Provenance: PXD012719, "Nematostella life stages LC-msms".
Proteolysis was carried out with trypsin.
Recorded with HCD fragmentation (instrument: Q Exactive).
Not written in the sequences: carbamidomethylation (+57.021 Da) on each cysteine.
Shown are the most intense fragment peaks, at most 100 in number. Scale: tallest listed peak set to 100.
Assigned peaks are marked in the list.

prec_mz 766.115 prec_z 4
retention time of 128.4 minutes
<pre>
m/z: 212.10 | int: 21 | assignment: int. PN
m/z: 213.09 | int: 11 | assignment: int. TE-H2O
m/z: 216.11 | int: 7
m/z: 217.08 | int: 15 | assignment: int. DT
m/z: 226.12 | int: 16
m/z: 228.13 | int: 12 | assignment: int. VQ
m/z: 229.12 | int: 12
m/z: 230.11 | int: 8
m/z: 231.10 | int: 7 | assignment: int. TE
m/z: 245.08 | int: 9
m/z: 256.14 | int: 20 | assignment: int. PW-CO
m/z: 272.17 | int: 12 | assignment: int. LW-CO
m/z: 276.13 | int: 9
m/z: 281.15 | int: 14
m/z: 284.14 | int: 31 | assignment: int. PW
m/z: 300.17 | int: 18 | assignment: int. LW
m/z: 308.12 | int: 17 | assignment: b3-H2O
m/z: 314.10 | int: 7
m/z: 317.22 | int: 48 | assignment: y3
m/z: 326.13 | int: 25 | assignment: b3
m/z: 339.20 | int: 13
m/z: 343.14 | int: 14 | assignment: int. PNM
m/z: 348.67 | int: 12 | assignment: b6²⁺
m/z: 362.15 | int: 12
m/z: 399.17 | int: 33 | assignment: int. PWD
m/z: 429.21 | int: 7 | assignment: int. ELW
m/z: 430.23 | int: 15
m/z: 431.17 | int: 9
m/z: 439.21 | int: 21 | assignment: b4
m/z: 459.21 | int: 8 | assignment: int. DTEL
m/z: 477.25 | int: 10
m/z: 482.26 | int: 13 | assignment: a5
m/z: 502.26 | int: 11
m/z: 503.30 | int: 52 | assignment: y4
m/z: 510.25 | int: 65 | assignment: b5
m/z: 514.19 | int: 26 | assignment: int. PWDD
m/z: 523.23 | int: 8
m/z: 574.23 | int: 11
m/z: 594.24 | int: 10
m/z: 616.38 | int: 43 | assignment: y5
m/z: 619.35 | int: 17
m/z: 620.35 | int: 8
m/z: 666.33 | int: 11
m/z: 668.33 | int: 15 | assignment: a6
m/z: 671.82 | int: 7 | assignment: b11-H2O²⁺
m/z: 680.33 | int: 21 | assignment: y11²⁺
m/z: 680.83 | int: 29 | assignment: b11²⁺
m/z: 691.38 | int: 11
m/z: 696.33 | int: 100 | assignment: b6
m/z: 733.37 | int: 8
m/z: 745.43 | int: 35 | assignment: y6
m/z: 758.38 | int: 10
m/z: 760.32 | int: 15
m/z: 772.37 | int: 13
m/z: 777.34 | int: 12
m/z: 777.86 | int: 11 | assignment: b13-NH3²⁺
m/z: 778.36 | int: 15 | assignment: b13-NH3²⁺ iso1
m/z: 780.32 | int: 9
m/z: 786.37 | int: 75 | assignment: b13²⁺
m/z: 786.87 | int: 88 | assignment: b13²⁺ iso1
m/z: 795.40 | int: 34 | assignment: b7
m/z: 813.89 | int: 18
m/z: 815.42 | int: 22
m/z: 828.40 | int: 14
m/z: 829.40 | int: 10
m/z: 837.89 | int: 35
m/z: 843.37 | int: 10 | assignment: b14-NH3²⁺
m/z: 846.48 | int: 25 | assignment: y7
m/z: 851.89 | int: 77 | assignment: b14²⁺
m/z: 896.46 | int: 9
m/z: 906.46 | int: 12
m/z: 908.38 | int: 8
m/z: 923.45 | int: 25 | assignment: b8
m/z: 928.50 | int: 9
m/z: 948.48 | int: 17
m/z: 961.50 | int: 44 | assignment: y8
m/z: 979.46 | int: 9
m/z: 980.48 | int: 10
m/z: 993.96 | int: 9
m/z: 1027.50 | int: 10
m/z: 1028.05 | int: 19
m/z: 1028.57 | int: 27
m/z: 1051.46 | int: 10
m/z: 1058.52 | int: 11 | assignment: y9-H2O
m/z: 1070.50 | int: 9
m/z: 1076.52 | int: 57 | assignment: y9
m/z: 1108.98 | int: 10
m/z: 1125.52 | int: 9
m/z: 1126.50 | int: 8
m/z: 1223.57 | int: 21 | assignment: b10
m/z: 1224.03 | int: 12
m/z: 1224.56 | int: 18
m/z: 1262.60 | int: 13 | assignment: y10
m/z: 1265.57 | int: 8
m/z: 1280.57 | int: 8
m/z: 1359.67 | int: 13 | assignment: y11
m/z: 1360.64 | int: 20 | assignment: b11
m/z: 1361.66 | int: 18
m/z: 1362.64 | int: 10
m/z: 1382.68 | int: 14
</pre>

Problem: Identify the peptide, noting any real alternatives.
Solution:
* HGMLAWVQWNHPNMPWDDTELWIGK (confident, 99%)

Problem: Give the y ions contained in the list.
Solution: y3, y4, y5, y6, y7, y8, y9, y10 and y11.

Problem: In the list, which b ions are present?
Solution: b3, b4, b5, b6, b7, b8, b10, b11, b13 and b14.